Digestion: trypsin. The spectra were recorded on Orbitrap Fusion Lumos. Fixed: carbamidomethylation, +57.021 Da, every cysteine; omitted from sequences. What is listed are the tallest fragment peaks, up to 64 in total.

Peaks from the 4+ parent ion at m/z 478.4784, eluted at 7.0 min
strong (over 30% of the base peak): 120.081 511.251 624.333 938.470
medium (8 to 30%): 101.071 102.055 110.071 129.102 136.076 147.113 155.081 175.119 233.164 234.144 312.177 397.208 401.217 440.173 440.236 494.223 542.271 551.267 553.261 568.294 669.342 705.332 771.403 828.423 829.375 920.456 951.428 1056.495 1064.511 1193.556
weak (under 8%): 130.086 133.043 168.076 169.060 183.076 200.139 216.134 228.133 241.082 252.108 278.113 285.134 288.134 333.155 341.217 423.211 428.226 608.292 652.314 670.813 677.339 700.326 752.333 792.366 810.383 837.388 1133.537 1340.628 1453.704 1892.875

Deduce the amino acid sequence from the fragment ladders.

Given a precursor m/z of 478.4784 and a charge of 4+, the neutral mass equals 1909.884 Da.

y ladder, starting at 19.018 for water plus a proton, read from the C-terminus:
y1 175.119: +156.101 = R
y2 312.177: +137.058 = H
y3 440.236: +128.059 = Q
y4 568.294: +128.058 = Q
y5 669.342: +101.048 = T
y6 829.375: +160.033 = C(+57.02)
y8 1056.495: +227.120 = maybe A + R, or L/I + N, or Q + V; order not shown
y9 1193.556: +137.061 = H
y10 1340.628: +147.072 = F
y11 1453.704: +113.076 = L/I
Intact peptide (MH+) less the final y ion: 457.19 = a stretch of undetermined residues

Reading, N- to C-terminus: [457.19]LFH[227.120]CTQQHR (unresolved stretches are given as masses). Each L may be isoleucine.

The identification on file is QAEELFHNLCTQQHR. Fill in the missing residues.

457.19 Da is QAEE, whose residues add up to 457.181.
227.120 Da is NL, whose residues add up to 227.127.
Calculated mass 1909.885 Da; observed 1909.884 Da.

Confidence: firm
Ions assigned:
101.071	a1
102.055	imm E
110.071	imm H
120.081	imm F
133.043	imm C(cam)
175.119	y1
183.076	b2-NH3
312.177	y2
423.211	y3-NH3
440.173	b4-H2O
440.236	y3
551.267	y4-NH3
553.261	b5-H2O
568.294	y4
652.314	y5-NH3
669.342	y5
670.813	y10^2
700.326	b6-H2O
829.375	y6
837.388	b7-H2O
951.428	b8-H2O
1056.495	y8
1064.511	b9-H2O
1193.556	y9
1340.628	y10
1453.704	y11